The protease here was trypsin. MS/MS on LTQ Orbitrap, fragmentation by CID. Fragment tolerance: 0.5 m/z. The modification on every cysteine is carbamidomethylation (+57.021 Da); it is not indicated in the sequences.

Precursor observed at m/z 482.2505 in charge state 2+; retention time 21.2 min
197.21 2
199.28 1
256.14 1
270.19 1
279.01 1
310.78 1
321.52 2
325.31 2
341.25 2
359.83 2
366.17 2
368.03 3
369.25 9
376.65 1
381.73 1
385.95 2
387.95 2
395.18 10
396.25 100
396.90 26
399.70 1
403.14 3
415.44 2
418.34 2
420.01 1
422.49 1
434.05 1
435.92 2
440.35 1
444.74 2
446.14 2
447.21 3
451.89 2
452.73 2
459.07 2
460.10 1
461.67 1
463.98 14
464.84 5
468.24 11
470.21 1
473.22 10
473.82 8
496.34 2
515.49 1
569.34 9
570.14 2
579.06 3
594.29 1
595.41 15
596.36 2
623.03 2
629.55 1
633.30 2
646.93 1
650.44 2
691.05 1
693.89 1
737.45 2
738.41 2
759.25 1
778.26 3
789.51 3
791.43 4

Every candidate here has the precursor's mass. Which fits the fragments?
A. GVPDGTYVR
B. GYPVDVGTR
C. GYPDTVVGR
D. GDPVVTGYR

Pick D, GDPVVTGYR.

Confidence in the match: 0.99
What each peak is:
341.25  a4
369.25  b4
395.18  y3
396.25  y7²⁺
468.24  b5
473.22  prec-H2O²⁺
496.34  y4
569.34  b6
570.14  b6 M+1
595.41  y5
596.36  y5 M+1
789.51  b8
791.43  y7